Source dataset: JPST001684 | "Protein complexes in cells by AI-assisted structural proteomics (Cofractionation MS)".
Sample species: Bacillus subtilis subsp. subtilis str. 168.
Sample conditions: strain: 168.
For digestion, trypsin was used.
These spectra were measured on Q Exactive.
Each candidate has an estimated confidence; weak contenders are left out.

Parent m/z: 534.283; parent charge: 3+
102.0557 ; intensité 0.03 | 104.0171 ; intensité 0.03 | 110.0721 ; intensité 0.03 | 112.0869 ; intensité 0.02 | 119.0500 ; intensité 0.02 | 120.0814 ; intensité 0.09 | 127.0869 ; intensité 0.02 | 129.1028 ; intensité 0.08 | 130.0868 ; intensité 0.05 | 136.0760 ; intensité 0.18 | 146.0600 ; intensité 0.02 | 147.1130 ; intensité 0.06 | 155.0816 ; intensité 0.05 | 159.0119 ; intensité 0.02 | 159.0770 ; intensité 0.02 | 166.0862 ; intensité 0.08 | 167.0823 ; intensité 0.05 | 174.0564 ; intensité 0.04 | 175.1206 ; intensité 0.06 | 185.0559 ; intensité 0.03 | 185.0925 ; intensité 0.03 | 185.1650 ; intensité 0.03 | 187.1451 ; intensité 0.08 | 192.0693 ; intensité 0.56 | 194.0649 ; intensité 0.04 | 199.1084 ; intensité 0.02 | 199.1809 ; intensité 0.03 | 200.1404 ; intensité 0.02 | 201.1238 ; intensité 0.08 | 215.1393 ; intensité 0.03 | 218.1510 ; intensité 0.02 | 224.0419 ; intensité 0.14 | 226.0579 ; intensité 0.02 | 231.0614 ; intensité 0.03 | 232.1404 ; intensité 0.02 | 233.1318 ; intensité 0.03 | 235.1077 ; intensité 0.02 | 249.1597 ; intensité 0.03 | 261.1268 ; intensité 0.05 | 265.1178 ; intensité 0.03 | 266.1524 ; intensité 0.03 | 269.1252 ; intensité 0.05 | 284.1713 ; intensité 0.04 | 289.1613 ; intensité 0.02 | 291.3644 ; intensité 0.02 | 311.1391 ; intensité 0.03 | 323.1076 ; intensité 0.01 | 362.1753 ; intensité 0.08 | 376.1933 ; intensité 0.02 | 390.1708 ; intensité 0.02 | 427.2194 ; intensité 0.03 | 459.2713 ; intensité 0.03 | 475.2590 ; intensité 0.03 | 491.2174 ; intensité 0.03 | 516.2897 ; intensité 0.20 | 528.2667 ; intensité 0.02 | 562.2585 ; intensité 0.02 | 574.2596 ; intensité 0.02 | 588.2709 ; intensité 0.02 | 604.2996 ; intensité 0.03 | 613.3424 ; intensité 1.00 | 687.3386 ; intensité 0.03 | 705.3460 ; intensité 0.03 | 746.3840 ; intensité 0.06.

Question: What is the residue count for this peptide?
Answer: Residues: 15.

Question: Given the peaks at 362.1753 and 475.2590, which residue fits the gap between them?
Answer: The two peaks differ by 113.0837; this matches leucine or isoleucine (L/I), residue mass 113.0841.

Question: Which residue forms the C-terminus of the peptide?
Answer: Arginine, written R.

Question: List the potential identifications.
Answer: TLM(+15.99)IETPSVPGNLGR (very strong)

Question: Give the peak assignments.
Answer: 102.0557: E immonium, 112.0869: R-NH3 immonium, 175.1206: y1, 187.1451: a2, 215.1393: b2, 232.1404: y2, 269.1252: int PGN, 362.1753: b3, 390.1708: int M(+15.99)IE, 459.2713: y4, 475.2590: b4, 491.2174: int M(+15.99)IET, 516.2897: y5, 604.2996: b5, 613.3424: y6, 687.3386: b6-H2O, 705.3460: b6

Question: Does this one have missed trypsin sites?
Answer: There are none.

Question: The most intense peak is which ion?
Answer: The ion at m/z 613.3424 is y6, corresponding to the last 6 residues (PGNLGR), charge 1+.